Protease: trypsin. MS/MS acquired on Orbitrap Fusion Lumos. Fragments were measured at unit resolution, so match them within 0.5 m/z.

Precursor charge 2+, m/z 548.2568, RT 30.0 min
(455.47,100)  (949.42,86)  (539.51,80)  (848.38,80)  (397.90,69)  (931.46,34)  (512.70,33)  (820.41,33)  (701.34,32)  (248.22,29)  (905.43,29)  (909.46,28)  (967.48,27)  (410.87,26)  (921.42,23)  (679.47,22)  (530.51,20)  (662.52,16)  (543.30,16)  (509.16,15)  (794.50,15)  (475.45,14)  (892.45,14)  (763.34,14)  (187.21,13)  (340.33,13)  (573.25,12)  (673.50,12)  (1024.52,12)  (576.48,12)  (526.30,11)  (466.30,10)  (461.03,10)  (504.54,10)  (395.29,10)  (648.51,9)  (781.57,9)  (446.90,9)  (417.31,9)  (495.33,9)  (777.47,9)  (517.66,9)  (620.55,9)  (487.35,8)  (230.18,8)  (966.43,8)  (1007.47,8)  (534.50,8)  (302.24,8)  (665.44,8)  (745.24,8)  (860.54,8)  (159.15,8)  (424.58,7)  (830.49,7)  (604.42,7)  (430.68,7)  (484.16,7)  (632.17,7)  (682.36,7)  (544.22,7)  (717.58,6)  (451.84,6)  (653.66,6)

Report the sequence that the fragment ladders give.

The precursor at m/z 548.2568, charge 2+, has a neutral mass of 1094.499 Da.

y ions: C-terminus first, starting mass water plus a proton (19.018):
y2 248.22: +229.20 = a gap (could be D + N, or K/Q + T, in either order)
y3 395.29: +147.07 = F
y5 679.47: +284.18 = a gap (could be F + H, or H + M(+15.99), or K/Q + R, in either order)
y6 794.50: +115.03 = D
y7 909.46: +114.96 = D
y8 1024.52: +115.06 = D
Beyond the last y ion, up to the whole peptide (MH+): 70.99 = A

b ions in order from the N-terminus, measured from a proton (1.007):
b 187.21: +186.20 = a gap (could be W, or A + D, or E + G, or S + V, in either order)
b 302.24: +115.03 = D
b 417.31: +115.07 = D
b 573.25: +155.94 = R
b 701.34: +128.09 = K/Q
b 848.38: +147.04 = F
b 949.42: +101.04 = T
From the final b ion to the whole peptide (MH+ minus water): 128.08 = K/Q

So the match is ADDDRQFTK, and its mass works out to 1094.499 Da. The mass differences alone cannot distinguish K from Q.

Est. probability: 99%
Explained peaks: 455.47 y7++ | 949.42 b8+ | 539.51 precursor-H2O++ | 848.38 b7+ | 397.90 y6++ | 931.46 b8-H2O+ | 512.70 y8++ | 701.34 b6+ | 248.22 y2+ | 909.46 y7+ | 921.42 a8+ | 679.47 y5+ | 794.50 y6+ | 475.45 b8++ | 892.45 y7-NH3+ | 187.21 b2+ | 340.33 y5++ | 573.25 b5+ | 1024.52 y8+ | 395.29 y3+ | 417.31 b4+ | 777.47 y6-NH3+ | 230.18 y2-H2O+ | 1007.47 y8-NH3+ | 302.24 b3+ | 159.15 a2+ | 830.49 b7-H2O+